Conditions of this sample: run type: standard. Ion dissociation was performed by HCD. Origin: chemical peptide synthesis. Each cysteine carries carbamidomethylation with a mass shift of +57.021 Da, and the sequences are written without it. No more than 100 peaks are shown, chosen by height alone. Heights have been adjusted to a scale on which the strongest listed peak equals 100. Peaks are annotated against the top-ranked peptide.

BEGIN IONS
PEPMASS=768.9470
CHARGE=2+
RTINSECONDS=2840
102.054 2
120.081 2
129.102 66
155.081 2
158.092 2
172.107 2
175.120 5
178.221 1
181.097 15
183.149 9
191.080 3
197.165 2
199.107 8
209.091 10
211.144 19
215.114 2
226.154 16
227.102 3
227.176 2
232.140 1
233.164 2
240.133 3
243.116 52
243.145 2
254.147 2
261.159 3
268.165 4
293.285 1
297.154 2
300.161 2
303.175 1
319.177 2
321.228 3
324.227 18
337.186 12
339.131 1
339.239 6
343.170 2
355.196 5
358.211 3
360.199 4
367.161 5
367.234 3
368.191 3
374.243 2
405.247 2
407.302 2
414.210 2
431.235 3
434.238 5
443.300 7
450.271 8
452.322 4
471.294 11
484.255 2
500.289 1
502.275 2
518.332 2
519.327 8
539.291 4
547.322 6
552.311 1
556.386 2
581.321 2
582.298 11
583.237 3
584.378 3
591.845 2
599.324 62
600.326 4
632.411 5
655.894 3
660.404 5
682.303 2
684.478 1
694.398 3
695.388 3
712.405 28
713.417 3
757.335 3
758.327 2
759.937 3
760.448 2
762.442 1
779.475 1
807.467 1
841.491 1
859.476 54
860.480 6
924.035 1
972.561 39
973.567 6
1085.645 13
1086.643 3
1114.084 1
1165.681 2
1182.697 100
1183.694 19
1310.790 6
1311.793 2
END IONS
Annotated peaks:
mz,ion
175.120,y1 +R
232.140,y2 +G
303.175,y3 +A
360.199,y4 +G
431.235,y5 +A
502.275,y6 +A
599.324,y7 +P
712.405,y8 +L
859.476,y9 +F
972.561,y10 +L
1085.645,y11 +L
1182.697,y12 +P
1310.790,y13 +K
655.894,y13²⁺
227.102,b2 +EP
355.196,b3 +K
158.092,y1-NH3
215.114,y2-NH3
343.170,y4-NH3
414.210,y5-NH3
582.298,y7-NH3
695.388,y8-NH3
209.091,b2-H2O
337.186,b3-H2O
434.238,b4-H2O
547.322,b5-H2O
660.404,b6-H2O
807.467,b7-H2O
102.054,a1
199.107,a2
759.937,parent-H2O²⁺
183.149,internal-PL-CO
211.144,internal-PL
226.154,internal-PK
227.176,internal-LL
233.164,internal-LF-CO
240.133,internal-PAA
261.159,internal-LF
297.154,internal-PAAG
324.227,internal-PLL
339.239,internal-KPL
358.211,internal-FLP
368.191,internal-PAAGA
374.243,internal-LLF
452.322,internal-KPLL
471.294,internal-PLLF
584.378,internal-PLLFL
120.081,F immonium
600.326,y7 M+1
860.480,y9 M+1
973.567,y10 M+1
1086.643,y11 M+1
1183.694,y12 M+1
1311.793,y13 M+1
Peptide: EPKPLLFLPAAGAGR
Posterior probability: 0.99
Mods: none
Elemental formula: C72H117N19O18
Error: -1.9 ppm
Explained intensity: 69%
Bond coverage: 13 of 14
Residues whose order the peaks leave open: E1-P2